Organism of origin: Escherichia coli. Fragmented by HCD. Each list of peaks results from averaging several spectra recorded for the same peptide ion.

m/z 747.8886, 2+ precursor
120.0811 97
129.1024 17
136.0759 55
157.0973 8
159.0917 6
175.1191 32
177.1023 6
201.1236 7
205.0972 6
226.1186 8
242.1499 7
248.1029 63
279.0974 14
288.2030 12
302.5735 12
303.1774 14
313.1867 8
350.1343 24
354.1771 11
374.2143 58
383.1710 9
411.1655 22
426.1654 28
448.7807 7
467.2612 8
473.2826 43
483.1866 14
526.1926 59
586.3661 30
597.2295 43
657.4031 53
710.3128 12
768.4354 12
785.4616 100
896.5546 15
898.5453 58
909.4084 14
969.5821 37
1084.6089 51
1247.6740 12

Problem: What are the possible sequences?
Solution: [+43.0058]-GFYDAIQALVAQR (confidence 99%)

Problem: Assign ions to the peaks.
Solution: 175.12 (y1), 303.18 (y2), 374.21 (y3), 473.28 (y4), 586.37 (y5), 657.40 (y6), 785.46 (y7), 898.55 (y8), 969.58 (y9), 1084.61 (y10), 1247.67 (y11), 248.10 (b2), 411.17 (b3), 526.19 (b4), 597.23 (b5), 710.31 (b6), 909.41 (b8), 768.44 (y7-17), 383.17 (a3), 242.15 (internal IQ), 279.10 (internal YD), 313.19 (internal AIQ), 350.13 (internal YDA), 426.17 (internal FYD), 120.08 (imm F), 136.08 (imm Y)

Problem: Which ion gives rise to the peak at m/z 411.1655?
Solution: That's b3 at m/z 411.1655, in other words the first 3 residues (GFY), charge 1+.

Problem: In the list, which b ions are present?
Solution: b2, b3, b4, b5, b6 and b8.